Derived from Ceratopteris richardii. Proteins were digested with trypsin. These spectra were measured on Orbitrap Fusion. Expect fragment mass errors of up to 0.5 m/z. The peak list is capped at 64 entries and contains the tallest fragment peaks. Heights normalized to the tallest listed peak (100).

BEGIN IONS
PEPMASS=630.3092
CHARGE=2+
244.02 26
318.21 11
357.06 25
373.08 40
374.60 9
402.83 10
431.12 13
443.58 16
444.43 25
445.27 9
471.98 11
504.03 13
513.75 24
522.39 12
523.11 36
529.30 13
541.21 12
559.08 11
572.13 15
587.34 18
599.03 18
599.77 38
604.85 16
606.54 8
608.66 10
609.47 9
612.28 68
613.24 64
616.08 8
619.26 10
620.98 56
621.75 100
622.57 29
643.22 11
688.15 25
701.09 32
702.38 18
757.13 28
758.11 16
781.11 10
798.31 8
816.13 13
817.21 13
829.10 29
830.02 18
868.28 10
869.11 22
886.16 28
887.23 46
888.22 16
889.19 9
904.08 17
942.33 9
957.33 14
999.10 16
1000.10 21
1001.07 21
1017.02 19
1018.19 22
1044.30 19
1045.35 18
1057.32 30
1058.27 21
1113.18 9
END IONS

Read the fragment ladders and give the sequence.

Precursor record: m/z 630.3092 | charge 2+ | neutral mass 1258.604 Da.

From a start of water plus a proton (19.018), the y ions read from the C-terminal end:
y ion 373.08: +354.06 = a stretch that the mass alone does not identify
y ion 572.13: +199.05 = a gap, perhaps A + K/Q
y ion 701.09: +128.96 = E
y ion 829.10: +128.01 = K/Q
y ion 942.33: +113.23 = L/I
y ion 1057.32: +114.99 = D
Last y ion to MH+: 202.29 = a gap, perhaps A + M, or D + S, or T + T

b series, reading in from the N-terminus, initial value a proton (1.007):
b ion 431.12: +430.11 = a stretch that the mass alone does not identify
b ion 559.08: +127.96 = K/Q
b ion 688.15: +129.07 = E
b ion 816.13: +127.98 = K/Q
b ion 887.23: +71.10 = A
Gap from the last b ion to MH+ - H2O: 354.37 = a stretch that the mass alone does not identify

Result: [gap 202.29]DL(K/Q)E(K/Q)A[gap 354.06], incomplete where a mass is shown. Mass does not tell L from I, so L stands for either.

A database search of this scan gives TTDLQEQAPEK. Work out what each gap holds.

202.29 Da is TT, whose residues add up to 202.095.
354.06 Da is PEK, whose residues add up to 354.190.
Peptide mass: 1258.604 Da (calculated).

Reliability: 0.99
Peak annotations: [(373.08, "y3"), (431.12, "b4"), (529.30, "y9++"), (559.08, "b5"), (572.13, "y5"), (620.98, "parent-H2O++"), (688.15, "b6"), (701.09, "y6"), (816.13, "b7"), (829.10, "y7"), (830.02, "y7 M+1"), (887.23, "b8"), (888.22, "b8 M+1"), (942.33, "y8"), (1057.32, "y9"), (1058.27, "y9 M+1")]